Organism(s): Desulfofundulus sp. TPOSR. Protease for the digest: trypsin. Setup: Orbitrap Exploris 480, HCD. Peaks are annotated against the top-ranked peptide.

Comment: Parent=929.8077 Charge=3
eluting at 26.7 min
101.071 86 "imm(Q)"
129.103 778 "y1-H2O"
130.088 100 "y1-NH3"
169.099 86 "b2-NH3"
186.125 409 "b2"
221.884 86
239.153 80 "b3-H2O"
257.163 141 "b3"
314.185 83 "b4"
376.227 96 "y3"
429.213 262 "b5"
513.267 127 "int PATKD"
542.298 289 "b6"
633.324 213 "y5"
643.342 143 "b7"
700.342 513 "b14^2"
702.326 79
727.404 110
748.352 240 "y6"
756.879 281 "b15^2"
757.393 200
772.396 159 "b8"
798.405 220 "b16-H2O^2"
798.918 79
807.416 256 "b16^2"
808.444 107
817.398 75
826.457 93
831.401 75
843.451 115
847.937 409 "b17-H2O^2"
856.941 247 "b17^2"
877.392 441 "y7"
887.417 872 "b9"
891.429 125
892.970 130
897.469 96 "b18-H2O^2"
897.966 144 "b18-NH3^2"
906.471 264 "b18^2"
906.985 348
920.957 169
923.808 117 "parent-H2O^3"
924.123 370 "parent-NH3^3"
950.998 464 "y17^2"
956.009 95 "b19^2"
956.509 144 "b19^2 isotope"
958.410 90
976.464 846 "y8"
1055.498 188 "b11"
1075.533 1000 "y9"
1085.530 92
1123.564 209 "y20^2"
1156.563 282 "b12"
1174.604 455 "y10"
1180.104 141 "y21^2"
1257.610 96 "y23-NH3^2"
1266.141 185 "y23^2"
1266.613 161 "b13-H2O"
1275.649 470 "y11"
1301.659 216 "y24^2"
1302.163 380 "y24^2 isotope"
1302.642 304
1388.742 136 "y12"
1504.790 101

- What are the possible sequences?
  GKAGDITEDPATKDLTVVVEDQETQK
P(correct): 0.99